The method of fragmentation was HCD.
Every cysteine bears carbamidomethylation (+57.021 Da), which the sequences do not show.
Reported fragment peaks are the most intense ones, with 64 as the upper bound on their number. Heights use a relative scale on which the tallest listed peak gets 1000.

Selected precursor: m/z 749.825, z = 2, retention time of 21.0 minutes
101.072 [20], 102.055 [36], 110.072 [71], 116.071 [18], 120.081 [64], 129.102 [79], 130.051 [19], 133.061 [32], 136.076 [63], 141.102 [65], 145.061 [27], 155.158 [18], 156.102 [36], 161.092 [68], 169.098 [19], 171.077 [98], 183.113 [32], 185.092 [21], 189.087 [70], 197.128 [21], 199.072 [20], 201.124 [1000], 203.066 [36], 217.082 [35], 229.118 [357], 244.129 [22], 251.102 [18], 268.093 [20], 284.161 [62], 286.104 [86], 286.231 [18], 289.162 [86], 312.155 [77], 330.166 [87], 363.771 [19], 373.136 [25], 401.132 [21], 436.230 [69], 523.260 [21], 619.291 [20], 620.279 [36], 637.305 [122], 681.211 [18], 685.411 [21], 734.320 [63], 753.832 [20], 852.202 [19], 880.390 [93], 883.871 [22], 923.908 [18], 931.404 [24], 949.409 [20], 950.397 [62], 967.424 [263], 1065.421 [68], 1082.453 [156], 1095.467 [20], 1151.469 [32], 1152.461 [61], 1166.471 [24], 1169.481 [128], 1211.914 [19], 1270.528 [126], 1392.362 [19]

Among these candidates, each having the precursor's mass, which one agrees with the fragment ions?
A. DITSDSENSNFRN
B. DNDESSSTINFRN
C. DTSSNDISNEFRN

Chosen: A (DITSDSENSNFRN). The matched b and y ions number 11 for A, 3 for B and 4 for C.

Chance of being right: 99%
Fragment ions: [(102.055, "Imm-E"), (120.081, "Imm-F"), (133.061, "y1"), (161.092, "int TS-CO"), (171.077, "int TS-H2O"), (189.087, "int TS"), (199.072, "int SE-H2O"), (201.124, "a2"), (203.066, "int SD"), (217.082, "int SE"), (229.118, "b2"), (289.162, "y2"), (312.155, "b3-H2O"), (330.166, "b3"), (436.230, "y3"), (619.291, "y5-H2O"), (620.279, "y5-NH3"), (637.305, "y5"), (734.320, "y6-NH3"), (880.390, "y7"), (949.409, "y8-H2O"), (950.397, "y8-NH3"), (967.424, "y8"), (1065.421, "y9-NH3"), (1082.453, "y9"), (1151.469, "y10-H2O"), (1152.461, "y10-NH3"), (1169.481, "y10"), (1270.528, "y11")]